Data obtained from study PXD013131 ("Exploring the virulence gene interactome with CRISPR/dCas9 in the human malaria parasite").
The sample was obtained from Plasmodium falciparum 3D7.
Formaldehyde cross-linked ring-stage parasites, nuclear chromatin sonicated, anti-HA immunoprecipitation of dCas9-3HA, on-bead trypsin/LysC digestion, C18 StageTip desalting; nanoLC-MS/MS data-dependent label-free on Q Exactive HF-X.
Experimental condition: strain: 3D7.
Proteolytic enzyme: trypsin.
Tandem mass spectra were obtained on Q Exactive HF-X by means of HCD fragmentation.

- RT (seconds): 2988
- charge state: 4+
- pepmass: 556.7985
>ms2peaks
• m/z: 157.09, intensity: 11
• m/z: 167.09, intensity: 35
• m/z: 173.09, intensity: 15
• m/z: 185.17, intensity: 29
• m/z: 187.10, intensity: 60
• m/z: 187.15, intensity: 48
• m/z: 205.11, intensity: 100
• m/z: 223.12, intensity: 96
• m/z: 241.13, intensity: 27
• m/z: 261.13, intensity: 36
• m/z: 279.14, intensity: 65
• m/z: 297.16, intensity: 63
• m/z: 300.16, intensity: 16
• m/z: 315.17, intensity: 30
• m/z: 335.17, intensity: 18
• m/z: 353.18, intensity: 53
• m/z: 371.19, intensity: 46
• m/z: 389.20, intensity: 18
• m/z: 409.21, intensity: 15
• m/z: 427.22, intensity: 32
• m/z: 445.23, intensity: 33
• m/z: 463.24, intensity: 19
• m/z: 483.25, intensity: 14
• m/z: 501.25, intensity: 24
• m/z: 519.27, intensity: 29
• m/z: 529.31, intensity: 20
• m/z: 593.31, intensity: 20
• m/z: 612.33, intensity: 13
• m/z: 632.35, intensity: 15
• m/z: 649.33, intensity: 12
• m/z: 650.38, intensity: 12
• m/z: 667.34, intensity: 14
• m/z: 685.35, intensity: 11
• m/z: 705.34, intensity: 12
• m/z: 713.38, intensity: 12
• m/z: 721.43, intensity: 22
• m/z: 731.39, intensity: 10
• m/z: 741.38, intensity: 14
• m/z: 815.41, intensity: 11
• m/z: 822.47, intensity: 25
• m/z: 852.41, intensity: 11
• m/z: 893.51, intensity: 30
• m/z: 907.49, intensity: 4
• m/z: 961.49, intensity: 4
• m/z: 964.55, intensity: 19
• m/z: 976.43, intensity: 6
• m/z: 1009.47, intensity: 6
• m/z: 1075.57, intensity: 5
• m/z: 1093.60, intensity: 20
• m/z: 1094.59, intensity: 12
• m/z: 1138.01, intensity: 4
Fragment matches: none made
Leading candidate: no peptide assigned
Measured neutral mass: 2223.165 Da